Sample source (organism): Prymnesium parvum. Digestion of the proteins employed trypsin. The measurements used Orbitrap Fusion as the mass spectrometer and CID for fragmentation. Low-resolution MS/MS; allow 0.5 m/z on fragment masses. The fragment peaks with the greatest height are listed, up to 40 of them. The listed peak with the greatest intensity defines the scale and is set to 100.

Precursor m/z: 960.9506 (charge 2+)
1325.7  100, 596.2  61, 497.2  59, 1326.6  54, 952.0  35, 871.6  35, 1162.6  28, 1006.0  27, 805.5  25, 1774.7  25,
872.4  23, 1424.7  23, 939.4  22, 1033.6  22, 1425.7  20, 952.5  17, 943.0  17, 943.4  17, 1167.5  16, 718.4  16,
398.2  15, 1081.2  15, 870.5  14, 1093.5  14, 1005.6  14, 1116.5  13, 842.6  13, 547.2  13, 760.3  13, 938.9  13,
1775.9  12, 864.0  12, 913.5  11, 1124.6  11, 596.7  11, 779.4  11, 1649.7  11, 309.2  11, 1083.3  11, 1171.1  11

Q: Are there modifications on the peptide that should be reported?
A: Yes, this peptide has cyclisation to pyroglutamate on the N-terminus.

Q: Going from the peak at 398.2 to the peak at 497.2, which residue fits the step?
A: The gap is 99.0, which matches valine (V), residue mass 99.1.

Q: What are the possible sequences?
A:
* (-17.03)-QQSAVVYEDLSEEELAK, near certain, 99%

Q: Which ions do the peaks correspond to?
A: 718.4 (y6); 805.5 (y7); 1033.6 (y9); 1162.6 (y10); 1325.7 (y11); 1424.7 (y12); 398.2 (b4); 497.2 (b5); 596.2 (b6); 1116.5 (b10); 309.2 (b3-H2O); 870.5 (b8-H2O); 952.0 (prec-H2O^2); 1326.6 (y11+i); 1425.7 (y12+i)

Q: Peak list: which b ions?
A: b4, b5, b6 and b10.

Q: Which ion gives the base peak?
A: m/z 1325.7: y11, the last 11 residues (YEDLSEEELAK), charge 1+.